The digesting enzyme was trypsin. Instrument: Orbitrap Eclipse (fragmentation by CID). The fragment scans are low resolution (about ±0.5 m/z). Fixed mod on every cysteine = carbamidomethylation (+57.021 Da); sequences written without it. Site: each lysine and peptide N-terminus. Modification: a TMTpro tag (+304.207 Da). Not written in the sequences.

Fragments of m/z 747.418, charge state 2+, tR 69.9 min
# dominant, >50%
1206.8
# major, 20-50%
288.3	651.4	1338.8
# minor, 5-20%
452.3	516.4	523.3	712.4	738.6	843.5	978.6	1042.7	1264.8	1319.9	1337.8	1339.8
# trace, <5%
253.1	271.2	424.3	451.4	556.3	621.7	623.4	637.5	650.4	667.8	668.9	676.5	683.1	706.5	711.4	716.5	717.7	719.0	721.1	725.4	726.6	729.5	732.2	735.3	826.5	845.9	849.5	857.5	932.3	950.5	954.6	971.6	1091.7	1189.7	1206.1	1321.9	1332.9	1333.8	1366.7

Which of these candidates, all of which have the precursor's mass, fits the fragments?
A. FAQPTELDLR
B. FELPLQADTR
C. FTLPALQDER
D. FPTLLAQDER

Option A.

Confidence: confident, 99%
Peaks accounted for: 288.3 -> y2; 424.3 -> a1; 452.3 -> b1; 516.4 -> y4; 523.3 -> b2; 651.4 -> b3; 729.5 -> y6-NH3; 738.6 -> p-H2O 2+; 843.5 -> y7; 849.5 -> b5; 971.6 -> y8; 978.6 -> b6; 1042.7 -> y9; 1091.7 -> b7; 1189.7 -> b8-NH3; 1206.8 -> b8; 1319.9 -> b9